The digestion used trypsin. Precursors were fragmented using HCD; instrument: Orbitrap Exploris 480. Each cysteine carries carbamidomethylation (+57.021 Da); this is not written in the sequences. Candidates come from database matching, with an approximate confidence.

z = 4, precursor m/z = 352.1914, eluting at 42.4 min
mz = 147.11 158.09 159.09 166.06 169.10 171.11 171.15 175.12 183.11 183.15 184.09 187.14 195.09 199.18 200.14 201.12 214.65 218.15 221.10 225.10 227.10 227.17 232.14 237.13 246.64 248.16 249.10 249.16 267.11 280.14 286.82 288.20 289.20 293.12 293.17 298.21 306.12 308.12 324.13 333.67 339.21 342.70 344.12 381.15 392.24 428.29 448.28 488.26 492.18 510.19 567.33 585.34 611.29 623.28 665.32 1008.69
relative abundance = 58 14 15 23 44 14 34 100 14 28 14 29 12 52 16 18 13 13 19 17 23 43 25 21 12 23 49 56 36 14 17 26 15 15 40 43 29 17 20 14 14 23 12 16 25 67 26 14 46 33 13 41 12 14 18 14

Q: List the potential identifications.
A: EHGADIVVHSLTK (99%)

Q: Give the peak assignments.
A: 147.11 y1+, 248.16 y2+, 249.10 b2-H2O+, 267.11 b2+, 293.17 y5++, 306.12 b3-H2O+, 324.13 b3+, 342.70 y6++, 381.15 int. HGAD, 392.24 y7++, 448.28 y4+, 492.18 b5-H2O+, 510.19 b5+, 567.33 y5-H2O+, 585.34 y5+, 623.28 b6+

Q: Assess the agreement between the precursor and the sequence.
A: Expected m/z 352.1913; deviation +0.3 ppm.